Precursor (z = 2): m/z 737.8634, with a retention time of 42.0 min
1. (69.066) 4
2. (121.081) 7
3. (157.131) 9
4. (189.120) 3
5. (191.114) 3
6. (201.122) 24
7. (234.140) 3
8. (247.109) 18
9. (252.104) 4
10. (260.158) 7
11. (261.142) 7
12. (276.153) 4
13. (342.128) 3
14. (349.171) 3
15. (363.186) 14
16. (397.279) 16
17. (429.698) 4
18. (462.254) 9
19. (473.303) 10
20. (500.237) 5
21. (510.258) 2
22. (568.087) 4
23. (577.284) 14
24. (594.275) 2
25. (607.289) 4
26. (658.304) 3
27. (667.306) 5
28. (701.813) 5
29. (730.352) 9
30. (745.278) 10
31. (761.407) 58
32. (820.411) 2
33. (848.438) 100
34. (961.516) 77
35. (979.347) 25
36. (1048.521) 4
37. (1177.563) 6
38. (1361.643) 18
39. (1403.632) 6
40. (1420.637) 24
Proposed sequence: ISPEDEASKEIEK (confidence 0.90)
Chemical formula: C62H103N15O26
Calculated monoisotopic mass: 1473.7199 Da
Mass error: -5.2 ppm
Cleavages seen: 5 of 12
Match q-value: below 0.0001
Precursor neutral mass: 1473.712 Da
Order not fixed by the main ion series: D5-I11, E12-K13
Interpreted peaks: 201.122 is b2, 1361.643 is y12, 1177.563 is y10, 1048.521 is y9, 276.153 is y2

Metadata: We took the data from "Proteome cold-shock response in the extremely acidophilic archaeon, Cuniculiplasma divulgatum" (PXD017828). Sample from Cuniculiplasma divulgatum. Sample conditions: strain: S5 (JCM 30642T); material: cells; medium: modified DSMZ medium 88. Protein cleavage by trypsin.